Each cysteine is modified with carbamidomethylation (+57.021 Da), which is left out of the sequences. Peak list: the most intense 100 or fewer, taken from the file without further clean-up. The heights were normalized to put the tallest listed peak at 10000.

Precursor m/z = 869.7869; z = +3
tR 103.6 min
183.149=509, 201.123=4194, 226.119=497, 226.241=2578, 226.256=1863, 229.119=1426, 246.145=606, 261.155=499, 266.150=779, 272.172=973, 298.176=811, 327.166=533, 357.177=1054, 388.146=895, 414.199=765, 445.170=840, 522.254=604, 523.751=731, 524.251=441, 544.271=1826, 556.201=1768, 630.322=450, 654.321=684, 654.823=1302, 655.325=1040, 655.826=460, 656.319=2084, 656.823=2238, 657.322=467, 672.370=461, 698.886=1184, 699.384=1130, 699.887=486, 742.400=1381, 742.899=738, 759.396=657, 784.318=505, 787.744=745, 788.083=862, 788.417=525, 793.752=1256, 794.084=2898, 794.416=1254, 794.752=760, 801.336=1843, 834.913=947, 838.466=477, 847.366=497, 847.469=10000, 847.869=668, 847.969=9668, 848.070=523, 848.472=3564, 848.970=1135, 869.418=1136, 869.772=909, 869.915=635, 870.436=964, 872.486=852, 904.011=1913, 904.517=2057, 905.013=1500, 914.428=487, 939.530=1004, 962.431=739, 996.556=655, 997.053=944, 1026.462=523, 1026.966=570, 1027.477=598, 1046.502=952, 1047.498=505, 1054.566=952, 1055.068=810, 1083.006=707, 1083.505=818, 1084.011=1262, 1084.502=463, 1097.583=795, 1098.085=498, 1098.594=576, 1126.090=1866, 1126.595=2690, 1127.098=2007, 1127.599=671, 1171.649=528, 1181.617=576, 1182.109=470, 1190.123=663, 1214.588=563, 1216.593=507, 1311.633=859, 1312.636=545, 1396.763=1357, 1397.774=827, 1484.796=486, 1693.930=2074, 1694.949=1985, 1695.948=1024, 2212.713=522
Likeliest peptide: DIQGSDNAIPLSPQWLLSKPGENK
Match confidence: 99%
Mods: none; Molecular formula: C115H183N31O38; Share of listed intensity explained: 63%; Bond coverage: 15 of 23
Assigned peaks:
  847.469 y15++
  847.969 y15++ M+1
  201.123 a2
  848.472 y15++ M+2
  794.084 y22+++ M+1
  1126.595 y21++ M+1
  1693.930 y15
  904.517 y16++ M+1
  1127.098 y21++ M+2
  904.011 y16++
  1126.090 y21++
  801.336 b8
  544.271 y5
  905.013 y16++ M+2
  229.119 b2
  742.400 y13++
  1396.763 y12
  793.752 y22+++
  794.416 y22+++ M+2
  698.886 y12++
  848.970 y15++ M+3
  699.384 y12++ M+1
  357.177 b3
  939.530 y17++
  997.053 y18++ M+1
  388.146 int(QGSD)
  872.486 y8
  1397.774 y12 M+1
  298.176 int(PLS)
  1097.583 y20++
  414.199 b4
  794.752 y22+++ M+3
  742.899 y13++ M+1
  1127.599 y21++ M+3
  1190.123 y22++
  759.396 y7
  996.556 y18++
  1181.617 y22-NH3++
  1098.594 y20++ M+2
  1171.649 y10
  784.318 b8-NH3
  261.155 y2
  1098.085 y20++ M+1
  226.119 int(PQ)
  914.428 b9
  699.887 y12++ M+2
  838.466 y15-H2O++
  1182.109 y22-NH3++ M+1
  672.370 y6

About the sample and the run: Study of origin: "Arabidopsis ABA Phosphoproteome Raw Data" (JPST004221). Organism of origin: Arabidopsis thaliana. Sample conditions: strain: Col-0; genotype: wild type; material: shoot; treatment: abscisic acid (ABA); dose: 50 µM; time: 90 min; extract: phosphopeptide enrichment (HAMMOC). Proteins were cut into peptides with trypsin. Fragmentation was carried out by HCD, with Q Exactive as the instrument.